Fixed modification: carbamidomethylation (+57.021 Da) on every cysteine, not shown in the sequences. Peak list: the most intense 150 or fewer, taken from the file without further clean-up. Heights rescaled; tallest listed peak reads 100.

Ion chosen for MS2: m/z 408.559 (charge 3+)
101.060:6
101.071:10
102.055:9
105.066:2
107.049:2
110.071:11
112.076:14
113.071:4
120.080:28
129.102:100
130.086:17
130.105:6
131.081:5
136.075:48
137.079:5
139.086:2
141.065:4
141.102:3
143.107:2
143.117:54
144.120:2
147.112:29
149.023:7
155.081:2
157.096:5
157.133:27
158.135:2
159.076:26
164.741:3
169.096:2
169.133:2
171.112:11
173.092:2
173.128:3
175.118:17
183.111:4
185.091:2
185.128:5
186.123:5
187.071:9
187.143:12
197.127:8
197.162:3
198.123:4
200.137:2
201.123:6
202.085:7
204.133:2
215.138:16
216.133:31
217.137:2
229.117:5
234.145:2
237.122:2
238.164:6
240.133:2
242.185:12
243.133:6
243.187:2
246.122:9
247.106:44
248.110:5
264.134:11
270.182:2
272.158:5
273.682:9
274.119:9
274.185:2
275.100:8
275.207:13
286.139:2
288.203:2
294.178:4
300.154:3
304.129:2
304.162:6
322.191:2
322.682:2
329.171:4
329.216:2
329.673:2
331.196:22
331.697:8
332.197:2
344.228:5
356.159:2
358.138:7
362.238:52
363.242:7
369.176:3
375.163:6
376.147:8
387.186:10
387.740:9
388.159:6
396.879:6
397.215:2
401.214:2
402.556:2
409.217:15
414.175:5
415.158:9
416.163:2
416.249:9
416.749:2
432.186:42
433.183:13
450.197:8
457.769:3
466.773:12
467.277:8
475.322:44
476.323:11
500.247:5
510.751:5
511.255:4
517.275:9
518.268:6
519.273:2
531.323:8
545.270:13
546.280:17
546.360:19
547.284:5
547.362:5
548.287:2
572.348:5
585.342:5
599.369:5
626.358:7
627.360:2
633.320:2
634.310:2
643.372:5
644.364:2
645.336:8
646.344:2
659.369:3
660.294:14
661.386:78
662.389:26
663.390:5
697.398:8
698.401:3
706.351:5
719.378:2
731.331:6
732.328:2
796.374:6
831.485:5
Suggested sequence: QYTGIN[Deamidated]AISKK
P(correct): 0.99
Also possible: n/a
Calculated monoisotopic mass: 1222.6558 Da
Cleavages seen: 9 of 10
Protein's organism: Homo sapiens
Order taken from the database: Q1-Y2
Labelled peaks: 147.112: y1 | 275.207: y2 | 362.238: y3 | 475.322: y4 | 238.164: y4²⁺ | 546.360: y5 | 273.682: y5²⁺ | 661.386: y6 | 331.196: y6²⁺ | 387.740: y7²⁺ | 831.485: y8 | 416.249: y8²⁺ | 466.773: y9²⁺ | 450.197: b4 | 129.102: y1-H2O | 130.086: y1-NH3 | 344.228: y3-H2O | 643.372: y6-H2O | 644.364: y6-NH3 | 322.191: y6-H2O²⁺ | 322.682: y6-NH3²⁺ | 457.769: y9-H2O²⁺ | 274.119: b2-H2O | 275.100: b2-NH3 | 375.163: b3-H2O | 376.147: b3-NH3 | 432.186: b4-H2O | 545.270: b5-H2O | 660.294: b6-H2O | 731.331: b7-H2O | 101.071: a1 | 264.134: a2 | 402.556: parent-H2O³⁺ | 131.081: int. TG-CO | 141.065: int. TG-H2O | 143.117: int. GI-CO | 157.133: int. AI-CO | 159.076: int. TG | 171.112: int. GI | 173.128: int. IS-CO | 183.111: int. IS-H2O | 185.128: int. AI | 187.071: int. N[Deamidated]A | 198.123: int. SK-H2O | 201.123: int. IS | 216.133: int. SK | 229.117: int. IN[Deamidated] | 272.158: int. TGI | 286.139: int. GIN[Deamidated] | 300.154: int. IN[Deamidated]A | 329.216: int. ISK | 387.186: int. TGIN[Deamidated] | 136.075: immonium Y | 130.105: y1-H2O M+1 | 137.079: immonium Y M+1 | 144.120: int. GI-CO M+1 | 158.135: int. AI-CO M+1 | 217.137: int. SK M+1 | 274.185: y5²⁺ M+1 | 331.697: y6²⁺ M+1 | 332.197: y6²⁺ M+2 | 363.242: y3 M+1 | 416.749: y8²⁺ M+1 | 467.277: y9²⁺ M+1 | 476.323: y4 M+1 | 547.362: y5 M+1 | 662.389: y6 M+1 | 663.390: y6 M+2 | 732.328: b7-H2O M+1

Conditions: Sample organism: Homo sapiens. Conditions of this sample: material: macrophage secretome; strain: primary macrophages; method: LC-MS/MS, Q Exactive. Protease: trypsin. Method used for fragmentation: HCD.